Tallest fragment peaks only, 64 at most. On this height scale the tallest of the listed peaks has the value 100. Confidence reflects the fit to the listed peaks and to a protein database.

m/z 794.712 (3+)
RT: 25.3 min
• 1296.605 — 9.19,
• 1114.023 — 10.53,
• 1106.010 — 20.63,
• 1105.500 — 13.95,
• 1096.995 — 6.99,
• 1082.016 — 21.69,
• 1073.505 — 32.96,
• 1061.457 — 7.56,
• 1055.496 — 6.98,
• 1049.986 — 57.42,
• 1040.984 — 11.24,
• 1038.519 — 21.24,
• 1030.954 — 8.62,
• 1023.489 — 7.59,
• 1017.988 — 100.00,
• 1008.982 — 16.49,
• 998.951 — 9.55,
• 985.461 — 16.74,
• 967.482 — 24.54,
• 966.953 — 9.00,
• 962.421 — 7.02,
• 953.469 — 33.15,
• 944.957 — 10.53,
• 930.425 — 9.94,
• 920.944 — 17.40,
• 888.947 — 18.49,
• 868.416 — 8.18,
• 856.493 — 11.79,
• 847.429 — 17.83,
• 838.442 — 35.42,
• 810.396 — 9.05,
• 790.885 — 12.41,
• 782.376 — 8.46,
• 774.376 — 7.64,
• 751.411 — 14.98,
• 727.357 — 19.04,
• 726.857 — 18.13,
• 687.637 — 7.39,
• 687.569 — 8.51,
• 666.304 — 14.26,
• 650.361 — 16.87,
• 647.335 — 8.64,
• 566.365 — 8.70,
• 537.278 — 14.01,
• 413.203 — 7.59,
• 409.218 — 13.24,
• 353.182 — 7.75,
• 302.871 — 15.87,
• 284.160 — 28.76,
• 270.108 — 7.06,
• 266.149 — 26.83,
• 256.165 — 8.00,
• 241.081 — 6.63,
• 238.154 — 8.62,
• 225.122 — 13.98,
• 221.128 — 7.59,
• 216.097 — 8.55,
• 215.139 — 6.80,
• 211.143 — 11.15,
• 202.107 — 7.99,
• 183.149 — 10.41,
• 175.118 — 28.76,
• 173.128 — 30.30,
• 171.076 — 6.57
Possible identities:
  [Acetyl]-LQEEM[Oxidation]LQREEAESTLQSFR: 90%
PTMs: acetylation on the N-terminus and oxidation on M5
Formula: C99H160N28O38S
Calculated mass: 2381.1169 Da
Backbone bonds with an ion: 16 of 18
Source protein: Vimentin (Vim, P20152)
Organism: Mus musculus
Precursor neutral mass: 2381.114 Da
Order taken from the database: S17-F18
Peak identities: 1017.988 -> y17-CH4SO^2; 1049.986 -> y17^2; 838.442 -> y7; 953.469 -> y16-CH4SO^2; 175.118 -> y1; 284.160 -> b2; 266.149 -> b2-H2O; 967.482 -> y8; 1082.016 -> y18-CH4SO^2; 1038.519 -> y9; 1106.010 -> y18-NH3^2 13C; 727.357 -> y12^2 13C; 888.947 -> y15-CH4SO^2; 726.857 -> y12^2; 847.429 -> y14^2; 920.944 -> y15^2; 650.361 -> y5; 985.461 -> y16^2; 751.411 -> y6; 537.278 -> y4; 1105.500 -> y18-NH3^2; 409.218 -> y3; 790.885 -> y13^2; 1040.984 -> y17-H2O^2; 1114.023 -> y18^2; 930.425 -> b7; 1296.605 -> y11; 216.097 -> internal QS; 782.376 -> y13-NH3^2; 256.165 -> a2; 413.203 -> b3; 215.139 -> internal TL

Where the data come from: This sample is of Mus musculus origin. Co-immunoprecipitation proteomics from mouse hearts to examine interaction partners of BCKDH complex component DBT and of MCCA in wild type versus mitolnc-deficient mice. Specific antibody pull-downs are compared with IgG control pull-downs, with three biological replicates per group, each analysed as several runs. Sample conditions: genotype: wild type; treatment: anti-MCCA antibody pull-down. Protein digestion was performed with trypsin. Mass spectrometer: Q Exactive. Fragmentation method: HCD.